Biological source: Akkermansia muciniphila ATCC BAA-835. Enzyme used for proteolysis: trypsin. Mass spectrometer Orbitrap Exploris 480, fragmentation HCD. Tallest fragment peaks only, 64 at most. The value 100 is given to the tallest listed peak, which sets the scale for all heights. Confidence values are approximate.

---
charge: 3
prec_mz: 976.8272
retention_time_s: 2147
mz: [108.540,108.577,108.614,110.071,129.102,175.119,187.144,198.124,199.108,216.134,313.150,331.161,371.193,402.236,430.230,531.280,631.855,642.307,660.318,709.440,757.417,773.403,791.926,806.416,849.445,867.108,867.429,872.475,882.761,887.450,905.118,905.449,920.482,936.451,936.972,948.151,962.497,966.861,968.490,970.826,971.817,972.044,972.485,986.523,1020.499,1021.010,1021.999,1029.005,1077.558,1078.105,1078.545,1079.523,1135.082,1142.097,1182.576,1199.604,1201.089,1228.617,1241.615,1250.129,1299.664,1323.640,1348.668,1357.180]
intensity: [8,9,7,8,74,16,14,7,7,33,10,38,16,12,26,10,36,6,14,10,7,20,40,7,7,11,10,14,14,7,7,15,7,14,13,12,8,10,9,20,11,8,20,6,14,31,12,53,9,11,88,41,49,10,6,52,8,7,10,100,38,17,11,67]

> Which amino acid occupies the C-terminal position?
Residue: arginine (R).

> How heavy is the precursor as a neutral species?
Evaluating 3 × (m/z − 1.00728) gives 2927.460 Da.

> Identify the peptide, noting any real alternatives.
SKDVTEIVNAC[Propionamide]DAGREGELIFHNLAR, probability 0.90

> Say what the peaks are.
175.119 = y1, 757.417 = y6, 791.926 = y14^2+, 849.445 = y15^2+, 936.451 = y16^2+, 1029.005 = y18^2+, 1078.545 = y19^2+, 1135.082 = y20^2+, 1199.604 = y21^2+, 1250.129 = y22^2+, 1299.664 = y23^2+, 1357.180 = y24^2+, 905.118 = y24^3+, 216.134 = b2, 331.161 = b3, 430.230 = b4, 531.280 = b5, 660.318 = b6, 773.403 = b7, 872.475 = b8, 986.523 = b9, 1228.617 = b22^2+, 1020.499 = y18-NH3^2+, 1241.615 = y22-NH3^2+, 1348.668 = y24-NH3^2+, 198.124 = b2-H2O, 199.108 = b2-NH3, 313.150 = b3-H2O, 642.307 = b6-H2O, 968.490 = b9-H2O, 402.236 = a4, 970.826 = precursor-H2O^3+, 110.071 = immonium H, 905.449 = y24^3+ M+1